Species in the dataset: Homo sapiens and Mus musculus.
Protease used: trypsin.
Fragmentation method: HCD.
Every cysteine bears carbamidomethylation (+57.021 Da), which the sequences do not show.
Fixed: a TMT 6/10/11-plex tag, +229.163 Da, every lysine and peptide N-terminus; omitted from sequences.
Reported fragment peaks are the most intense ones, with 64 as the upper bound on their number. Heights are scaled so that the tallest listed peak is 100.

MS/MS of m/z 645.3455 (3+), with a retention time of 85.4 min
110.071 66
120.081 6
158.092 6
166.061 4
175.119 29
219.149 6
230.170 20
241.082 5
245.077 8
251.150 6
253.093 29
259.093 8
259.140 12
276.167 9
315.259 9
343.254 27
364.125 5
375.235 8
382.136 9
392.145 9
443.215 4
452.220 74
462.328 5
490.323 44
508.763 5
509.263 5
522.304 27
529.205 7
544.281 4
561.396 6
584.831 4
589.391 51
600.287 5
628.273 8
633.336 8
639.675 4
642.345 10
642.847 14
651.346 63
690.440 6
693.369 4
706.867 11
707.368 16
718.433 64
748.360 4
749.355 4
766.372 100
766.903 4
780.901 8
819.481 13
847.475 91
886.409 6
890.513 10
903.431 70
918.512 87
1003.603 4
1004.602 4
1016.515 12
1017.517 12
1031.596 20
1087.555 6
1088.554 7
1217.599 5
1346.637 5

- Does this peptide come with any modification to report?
  None to report.

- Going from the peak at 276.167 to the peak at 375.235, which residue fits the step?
  A difference of 99.068 is observed; it matches valine (V), residue mass 99.068.

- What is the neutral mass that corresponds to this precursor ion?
  1933.015 Da, from (m/z − 1.00728) × 3.

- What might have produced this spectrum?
  LFVEEAIHDEFVTR, probability 99%

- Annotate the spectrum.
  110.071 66 imm. H
120.081 6 imm. F
158.092 6 y1-NH3
166.061 4 none
175.119 29 y1
219.149 6 none
230.170 20 intact tag
241.082 5 internal EE-H2O
245.077 8 internal DE
251.150 6 internal IH
253.093 29 internal HD
259.093 8 internal EE
259.140 12 y2-NH3
276.167 9 y2
315.259 9 a1
343.254 27 b1
364.125 5 internal HDE-H2O
375.235 8 y3
382.136 9 internal HDE
392.145 9 internal DEF
443.215 4 y7-H2O 2+
452.220 74 y7 2+
462.328 5 a2
490.323 44 b2
508.763 5 y8 2+
509.263 5 y8 2+ iso1
522.304 27 y4
529.205 7 internal HDEF
544.281 4 y9 2+
561.396 6 a3
584.831 4 b8 2+
589.391 51 b3
600.287 5 y10-NH3 2+
628.273 8 none
633.336 8 y5-H2O
639.675 4 prec-NH3 3+
642.345 10 b9 2+
642.847 14 b9 2+ iso1
651.346 63 y5
690.440 6 a4
693.369 4 none
706.867 11 b10 2+
707.368 16 b10 2+ iso1
718.433 64 b4
748.360 4 y6-H2O
749.355 4 none
766.372 100 y6
766.903 4 none
780.901 8 none
819.481 13 a5
847.475 91 b5
886.409 6 y7-NH3
890.513 10 a6
903.431 70 y7
918.512 87 b6
1003.603 4 a7
1004.602 4 a7 iso1
1016.515 12 y8
1017.517 12 y8 iso1
1031.596 20 b7
1087.555 6 y9
1088.554 7 y9 iso1
1217.599 5 none
1346.637 5 none

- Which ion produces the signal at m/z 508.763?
  m/z 508.763 represents y8 2+, namely the last 8 residues (IHDEFVTR), charge 2+.